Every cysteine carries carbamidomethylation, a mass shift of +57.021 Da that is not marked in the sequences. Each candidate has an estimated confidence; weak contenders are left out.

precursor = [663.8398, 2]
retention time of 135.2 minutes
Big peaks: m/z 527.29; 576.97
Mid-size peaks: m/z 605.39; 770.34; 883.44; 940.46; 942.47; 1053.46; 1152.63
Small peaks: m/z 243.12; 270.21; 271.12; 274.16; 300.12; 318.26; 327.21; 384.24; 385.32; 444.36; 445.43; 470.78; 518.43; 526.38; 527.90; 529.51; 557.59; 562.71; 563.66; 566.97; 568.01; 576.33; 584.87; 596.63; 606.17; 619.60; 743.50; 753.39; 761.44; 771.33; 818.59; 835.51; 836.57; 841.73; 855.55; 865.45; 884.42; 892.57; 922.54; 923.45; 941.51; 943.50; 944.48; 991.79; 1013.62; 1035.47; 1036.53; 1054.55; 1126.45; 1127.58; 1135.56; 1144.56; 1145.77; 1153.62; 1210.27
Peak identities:
274.16: y3
300.12: b2-H2O
318.26: b2
444.36: y5
445.43: y5 isotope
557.59: y6
753.39: b7-NH3
770.34: b7
771.33: b7 isotope
865.45: b8-H2O
883.44: b8
884.42: b8 isotope
922.54: b9-H2O
940.46: b9
941.51: b9 isotope
1035.47: b10-H2O
1053.46: b10
1054.55: b10 isotope
1135.56: b11-NH3
1152.63: b11
1153.62: b11 isotope
Peptide matches:
#1 (+42.01)-DCPAGNIIGLVGV - low
Observed mass: 1325.665 Da

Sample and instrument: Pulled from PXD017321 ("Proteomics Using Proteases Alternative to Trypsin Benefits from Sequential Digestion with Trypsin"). The biological source of the sample is Schizosaccharomyces pombe OY26. Experimental condition: strain: oy26; material: whole cell lysate; extract: in-gel digest with AspN. Protein cleavage by Asp-N. Acquisition: CID on LTQ Orbitrap Elite. Fragment masses are of low resolution, good to about 0.5 m/z.